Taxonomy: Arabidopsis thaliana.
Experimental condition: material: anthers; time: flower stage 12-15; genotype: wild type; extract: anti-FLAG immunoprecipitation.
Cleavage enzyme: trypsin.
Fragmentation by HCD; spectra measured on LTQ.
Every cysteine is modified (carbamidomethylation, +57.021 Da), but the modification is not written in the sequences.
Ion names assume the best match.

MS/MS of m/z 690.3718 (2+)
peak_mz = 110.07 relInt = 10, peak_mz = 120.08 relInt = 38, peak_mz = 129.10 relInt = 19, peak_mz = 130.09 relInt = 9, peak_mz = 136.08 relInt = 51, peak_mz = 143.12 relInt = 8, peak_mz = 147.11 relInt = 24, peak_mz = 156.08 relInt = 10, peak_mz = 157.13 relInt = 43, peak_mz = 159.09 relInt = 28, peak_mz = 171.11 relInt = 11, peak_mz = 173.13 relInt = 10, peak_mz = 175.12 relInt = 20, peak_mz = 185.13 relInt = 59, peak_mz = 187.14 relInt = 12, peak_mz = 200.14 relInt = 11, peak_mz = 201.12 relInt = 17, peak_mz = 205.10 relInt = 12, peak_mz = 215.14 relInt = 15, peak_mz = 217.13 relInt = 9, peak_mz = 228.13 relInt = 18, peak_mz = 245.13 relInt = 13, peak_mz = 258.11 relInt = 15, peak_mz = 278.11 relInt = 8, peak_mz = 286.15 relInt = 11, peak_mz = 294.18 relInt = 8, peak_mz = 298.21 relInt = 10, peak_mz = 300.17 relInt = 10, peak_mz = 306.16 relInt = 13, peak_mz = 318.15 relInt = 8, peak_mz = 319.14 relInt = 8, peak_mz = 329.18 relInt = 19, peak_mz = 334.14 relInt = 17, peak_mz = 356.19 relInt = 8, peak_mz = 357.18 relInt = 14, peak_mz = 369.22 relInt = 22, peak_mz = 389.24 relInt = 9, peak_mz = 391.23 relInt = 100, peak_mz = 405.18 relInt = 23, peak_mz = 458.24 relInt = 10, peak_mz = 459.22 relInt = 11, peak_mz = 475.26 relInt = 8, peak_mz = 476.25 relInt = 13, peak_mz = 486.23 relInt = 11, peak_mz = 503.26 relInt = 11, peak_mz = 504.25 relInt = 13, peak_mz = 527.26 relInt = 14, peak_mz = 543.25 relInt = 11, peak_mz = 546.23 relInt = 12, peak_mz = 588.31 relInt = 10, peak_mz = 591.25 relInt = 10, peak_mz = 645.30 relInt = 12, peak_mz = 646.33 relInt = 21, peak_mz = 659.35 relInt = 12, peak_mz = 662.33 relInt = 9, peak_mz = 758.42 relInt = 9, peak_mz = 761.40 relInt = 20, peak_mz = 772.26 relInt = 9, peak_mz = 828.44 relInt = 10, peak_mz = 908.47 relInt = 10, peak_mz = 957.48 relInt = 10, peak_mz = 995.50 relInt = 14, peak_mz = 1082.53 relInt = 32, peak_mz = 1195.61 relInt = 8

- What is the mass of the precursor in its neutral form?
  That works out to 1378.729 Da: (m/z − 1.00728) × 2.

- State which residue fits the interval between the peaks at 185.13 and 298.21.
  The spacing comes out at 113.08. That corresponds to leucine or isoleucine (L/I), residue mass 113.08.

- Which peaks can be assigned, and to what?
  y1 147.11 | y3 389.24 | y7 761.40 | y8 908.47 | y9 995.50 | y10 1082.53 | y11 1195.61 | b2 185.13 | b3 298.21 | y1-H2O 129.10 | y1-NH3 130.09 | a2 157.13 | imm. F 120.08

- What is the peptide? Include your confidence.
  ALISSFGSEVIEK
Probability: 0.99
Likely co-fragmented peptide: GGYFEMTNLPPR (2+, m/z 691.33): y1 175.12 | b3 278.11 | y3 369.22 | y7 828.44 | y8 957.48